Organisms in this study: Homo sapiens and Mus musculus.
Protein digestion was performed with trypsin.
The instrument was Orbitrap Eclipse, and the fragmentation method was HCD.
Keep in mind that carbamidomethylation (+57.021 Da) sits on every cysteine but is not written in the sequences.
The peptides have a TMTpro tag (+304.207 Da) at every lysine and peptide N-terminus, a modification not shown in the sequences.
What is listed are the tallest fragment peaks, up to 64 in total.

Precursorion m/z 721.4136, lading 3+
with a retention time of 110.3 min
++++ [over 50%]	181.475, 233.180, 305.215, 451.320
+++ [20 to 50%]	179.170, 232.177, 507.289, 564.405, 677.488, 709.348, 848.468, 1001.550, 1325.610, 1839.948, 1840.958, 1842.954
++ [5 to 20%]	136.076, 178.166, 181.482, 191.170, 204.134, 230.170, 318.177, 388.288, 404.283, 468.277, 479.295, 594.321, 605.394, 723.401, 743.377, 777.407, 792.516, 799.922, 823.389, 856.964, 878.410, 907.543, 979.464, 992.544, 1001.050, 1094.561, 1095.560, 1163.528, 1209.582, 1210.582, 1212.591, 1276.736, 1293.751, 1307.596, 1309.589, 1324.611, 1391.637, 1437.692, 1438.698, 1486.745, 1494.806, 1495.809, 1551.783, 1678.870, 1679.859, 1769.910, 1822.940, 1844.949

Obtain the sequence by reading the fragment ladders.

The 3+ precursor ion, m/z 721.4136, has neutral mass 2161.219 Da.

y series | from C-terminus | start H2O + H+ (19.018):
y1 451.320: +432.302 = K(+304.21)
y2 564.405: +113.085 = L/I
y3 677.488: +113.083 = L/I
y4 792.516: +115.028 = D
y5 907.543: +115.027 = D
Intact peptide (MH+) less the final y ion: 1254.68 = residues not identified by this step

From the N-terminus, the b series, with one proton (1.007) as its origin:
b? 507.289: +506.282 = a gap (could be A + M, or D + S, after taking off the terminal +304.21, in either order)
b? 594.321: +87.032 = S
b? 709.348: +115.027 = D
b? 823.389: +114.041 = N

Across the two ladders, b 823.389 to the complement of y 907.543: 432.30 = K(+304.21)

Sequence with mass gaps: <gap 506.282>SDNKDDLLK. L is written for L/I.

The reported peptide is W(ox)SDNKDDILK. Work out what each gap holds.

(tmtpro)-W(ox) weighs 506.281, for the gap of 506.282.
Peptide mass: 2161.220 Da (calculated).

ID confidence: 0.90
Peak annotations:
ion	m/z
tag ion	305.215
y1	451.320
y2	564.405
y3	677.488
b1	507.289
b3	709.348
b7^2	743.377
a1	479.295
y5	907.543
y4	792.516
int(DNKD)	777.407
b4	823.389
b2	594.321
b8^2	799.922